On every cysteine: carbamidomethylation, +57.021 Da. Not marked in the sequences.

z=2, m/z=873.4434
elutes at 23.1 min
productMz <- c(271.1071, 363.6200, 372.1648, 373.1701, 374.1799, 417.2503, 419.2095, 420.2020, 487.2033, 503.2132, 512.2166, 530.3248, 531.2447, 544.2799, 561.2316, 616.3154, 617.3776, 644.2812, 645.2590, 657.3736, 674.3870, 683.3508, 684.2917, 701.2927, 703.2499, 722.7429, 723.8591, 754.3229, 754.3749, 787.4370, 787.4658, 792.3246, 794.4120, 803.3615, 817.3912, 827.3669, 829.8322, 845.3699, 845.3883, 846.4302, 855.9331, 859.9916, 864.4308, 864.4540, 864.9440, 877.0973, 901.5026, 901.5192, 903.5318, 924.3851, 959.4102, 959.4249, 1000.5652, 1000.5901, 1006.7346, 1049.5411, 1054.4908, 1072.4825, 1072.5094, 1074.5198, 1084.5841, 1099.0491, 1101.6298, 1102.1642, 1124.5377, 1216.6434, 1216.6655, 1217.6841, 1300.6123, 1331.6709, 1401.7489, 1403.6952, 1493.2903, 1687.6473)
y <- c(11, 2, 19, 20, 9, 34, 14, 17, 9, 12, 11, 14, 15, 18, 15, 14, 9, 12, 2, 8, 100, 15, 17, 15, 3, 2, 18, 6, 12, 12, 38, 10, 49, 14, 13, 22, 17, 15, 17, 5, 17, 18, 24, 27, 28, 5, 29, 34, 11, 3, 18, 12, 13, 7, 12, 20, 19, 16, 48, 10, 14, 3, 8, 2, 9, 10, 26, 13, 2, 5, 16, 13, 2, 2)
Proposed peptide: GTWGQDTVNIGSIEIR
ID confidence: firm, 99%
Elemental formula: C75H120N22O26
Calculated mass: 1744.8744 Da
Error: -1.2 ppm
Matched intensity: 46%
Measured neutral mass: 1744.872 Da
Fragment ions: 372.1648 internal WGQ, 417.2503 y3, 512.2166 b5-H2O, 530.3248 y4, 645.2590 b6, 674.3870 y6, 787.4658 y7, 794.4120 y14^2+, 817.3912 a8, 827.3669 b8-H2O, 845.3699 b8, 864.4308 prec-H2O^2+, 864.9440 prec-NH3^2+, 901.5026 y8, 959.4249 b9, 1000.5901 y9, 1054.4908 b10-H2O, 1072.5094 b10, 1084.5841 y10-NH3, 1101.6298 y10, 1216.6434 y11, 1401.7489 y13

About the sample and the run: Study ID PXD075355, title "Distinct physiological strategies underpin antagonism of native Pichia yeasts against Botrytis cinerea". Organisms in this study: Pichia kudriavzevii and Pichia kluyveri. The study examines the physiological strategies by which native Pichia yeasts antagonise the grey mould fungus Botrytis cinerea. Proteomes of Pichia kluyveri and Pichia kudriavzevii grown in mono-culture were profiled by label-free proteomics; only one run per species is deposited here. Protease: trypsin. Mass spectrometer: timsTOF Pro.